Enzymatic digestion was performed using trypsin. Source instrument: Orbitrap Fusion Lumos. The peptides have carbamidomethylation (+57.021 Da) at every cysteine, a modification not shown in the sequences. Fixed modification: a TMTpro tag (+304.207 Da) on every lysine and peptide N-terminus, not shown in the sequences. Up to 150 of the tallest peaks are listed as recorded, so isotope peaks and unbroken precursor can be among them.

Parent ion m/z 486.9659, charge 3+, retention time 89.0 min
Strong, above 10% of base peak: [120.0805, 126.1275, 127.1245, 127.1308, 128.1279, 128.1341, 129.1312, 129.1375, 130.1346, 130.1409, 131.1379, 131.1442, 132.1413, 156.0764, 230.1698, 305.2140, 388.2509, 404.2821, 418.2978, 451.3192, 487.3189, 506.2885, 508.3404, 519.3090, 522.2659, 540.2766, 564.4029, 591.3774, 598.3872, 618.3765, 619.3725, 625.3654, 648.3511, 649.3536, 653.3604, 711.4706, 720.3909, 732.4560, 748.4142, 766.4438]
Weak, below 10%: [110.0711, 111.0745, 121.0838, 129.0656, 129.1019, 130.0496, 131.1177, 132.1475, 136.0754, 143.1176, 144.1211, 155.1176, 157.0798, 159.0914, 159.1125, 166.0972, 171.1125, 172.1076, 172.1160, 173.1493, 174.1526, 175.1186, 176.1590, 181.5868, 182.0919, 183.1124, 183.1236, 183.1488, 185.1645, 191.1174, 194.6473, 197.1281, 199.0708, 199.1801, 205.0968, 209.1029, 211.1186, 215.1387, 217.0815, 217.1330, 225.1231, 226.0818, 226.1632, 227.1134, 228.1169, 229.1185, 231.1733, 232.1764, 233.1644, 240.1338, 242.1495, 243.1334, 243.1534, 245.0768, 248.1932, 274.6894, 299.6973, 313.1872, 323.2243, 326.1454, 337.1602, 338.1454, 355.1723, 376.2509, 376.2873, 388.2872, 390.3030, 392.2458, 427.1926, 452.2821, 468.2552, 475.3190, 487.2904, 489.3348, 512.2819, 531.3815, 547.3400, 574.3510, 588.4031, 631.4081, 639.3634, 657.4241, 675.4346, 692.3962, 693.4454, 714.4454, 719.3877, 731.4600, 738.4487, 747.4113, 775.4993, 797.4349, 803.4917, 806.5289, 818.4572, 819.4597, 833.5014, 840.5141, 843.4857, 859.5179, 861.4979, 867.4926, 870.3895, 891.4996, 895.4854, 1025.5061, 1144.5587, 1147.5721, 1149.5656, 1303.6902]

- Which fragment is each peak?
  451.3192 [y1 +K], 226.1632 [y1^2], 598.3872 [y2 +F], 299.6973 [y2^2], 711.4706 [y3 +L], 840.5141 [y4 +E], 392.2458 [b1 +S], 506.2885 [b2 +N], 619.3725 [b3 +L], 748.4142 [b4 +E], 861.4979 [b5 +L], 843.4857 [b5-H2O], 591.3774 [a3], 833.5014 [a5], 120.0805 [F immonium], 305.2140 [intact tag], 126.1275 [tag reporter], 127.1245 [tag reporter], 127.1308 [tag reporter], 128.1279 [tag reporter], 128.1341 [tag reporter], 129.1312 [tag reporter], 129.1375 [tag reporter], 130.1346 [tag reporter], 130.1409 [tag reporter], 131.1379 [tag reporter], 131.1442 [tag reporter], 132.1413 [tag reporter], 132.1475 [tag reporter], 121.0838 [F immonium+i]

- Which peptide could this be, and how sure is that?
  SNLELFK - 0.98